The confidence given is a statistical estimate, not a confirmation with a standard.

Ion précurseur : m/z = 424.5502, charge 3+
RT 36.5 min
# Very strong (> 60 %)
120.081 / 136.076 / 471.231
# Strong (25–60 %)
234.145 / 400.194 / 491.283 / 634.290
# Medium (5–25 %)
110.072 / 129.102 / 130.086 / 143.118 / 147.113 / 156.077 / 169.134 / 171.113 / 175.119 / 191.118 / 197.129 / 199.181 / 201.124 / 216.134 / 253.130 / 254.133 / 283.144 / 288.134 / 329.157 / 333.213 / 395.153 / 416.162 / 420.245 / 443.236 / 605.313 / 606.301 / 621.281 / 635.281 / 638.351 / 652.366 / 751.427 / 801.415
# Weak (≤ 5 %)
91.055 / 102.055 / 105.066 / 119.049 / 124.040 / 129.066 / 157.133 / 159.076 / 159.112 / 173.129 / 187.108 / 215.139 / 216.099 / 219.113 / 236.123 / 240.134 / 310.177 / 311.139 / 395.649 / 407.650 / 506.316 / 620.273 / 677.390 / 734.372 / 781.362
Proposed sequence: RGDAAYFASVSK [very strong]
Formula: C56H86N16O18 | Explained intensity: 67% | Backbone bonds with an ion: 9 of 11
Assignments:
y1 147.113
y2 234.145
y3 333.213
y4 420.245
y5 491.283
y6 638.351
y7 801.415
b3 329.157
b4 400.194
b5 471.231
b6 634.290
b7 781.362
y1-H2O 129.102
y1-NH3 130.086
y2-H2O 216.134
b3-H2O^2 156.077
a5 443.236
a6 606.301
internal AS 159.076
internal SV-CO 159.112
internal SV 187.108
internal FA-CO 191.118
internal FA 219.113
internal YF-CO 283.144
internal YF 311.139
immonium F 120.081
immonium Y 136.076

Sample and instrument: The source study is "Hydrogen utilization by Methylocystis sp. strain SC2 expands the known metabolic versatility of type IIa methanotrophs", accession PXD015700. The material is from Methylocystis hydrogenophila. The peptides come from proteins digested with trypsin. The data come from Q Exactive.